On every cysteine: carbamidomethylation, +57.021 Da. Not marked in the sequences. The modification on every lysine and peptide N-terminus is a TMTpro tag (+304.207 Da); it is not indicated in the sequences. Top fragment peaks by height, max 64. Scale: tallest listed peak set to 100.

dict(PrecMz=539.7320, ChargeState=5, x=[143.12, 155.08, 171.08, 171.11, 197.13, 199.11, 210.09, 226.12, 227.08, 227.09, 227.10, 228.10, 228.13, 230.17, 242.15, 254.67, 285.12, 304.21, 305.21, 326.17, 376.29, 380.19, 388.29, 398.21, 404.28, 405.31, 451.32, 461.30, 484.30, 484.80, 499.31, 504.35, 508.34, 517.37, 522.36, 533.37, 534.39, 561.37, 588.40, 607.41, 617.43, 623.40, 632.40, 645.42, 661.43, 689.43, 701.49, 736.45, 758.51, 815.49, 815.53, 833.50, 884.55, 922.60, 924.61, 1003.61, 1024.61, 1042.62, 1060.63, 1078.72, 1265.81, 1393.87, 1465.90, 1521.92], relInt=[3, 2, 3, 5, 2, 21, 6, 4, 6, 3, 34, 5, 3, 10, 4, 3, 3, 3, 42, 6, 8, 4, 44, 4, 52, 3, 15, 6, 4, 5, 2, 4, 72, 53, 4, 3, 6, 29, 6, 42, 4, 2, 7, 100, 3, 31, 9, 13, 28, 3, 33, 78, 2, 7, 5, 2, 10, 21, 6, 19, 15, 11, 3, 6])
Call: VLQLGSTGLGAGAKPEVGK
Chance of being right: 99%
Other possibilities: none in contention
Modifications: only the fixed ones
Molecular formula: C102[13C]21H211N25[15N]6O34
Calculated mass: 2693.6261 Da
Mass error: -0.9 ppm
Matched intensity: 76%
Bond coverage: 15 of 18
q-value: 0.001
Observed mass: 2693.624 Da
Marked peaks:
int. LG-CO 143.12
int. LG 171.11
int. PE-CO 199.11
int. PE 227.10
int. GLG 228.13
int. LQ 242.15
y2++ 254.67
y3++ 304.21
whole tag 305.21
int. PEV 326.17
a1+ 376.29
b1+ 404.28
y1+ 451.32
int. AK 504.35
y2+ 508.34
b2+ 517.37
int. GAK 561.37
y3+ 607.41
a3+ 617.43
int. AGAK 632.40
b3+ 645.42
y4+ 736.45
b4+ 758.51
y5-H2O+ 815.49
b5+ 815.53
y5+ 833.50
b6-H2O+ 884.55
b7+ 1003.61
b8-H2O+ 1042.62
b8+ 1060.63
y6+ 1265.81
y8+ 1393.87
y10+ 1521.92

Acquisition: Protease for the digest: trypsin. Spectra were acquired on Orbitrap Exploris 480. The peak lists were processed by MaxQuant, which moves fragments of known charge to their 1+ m/z.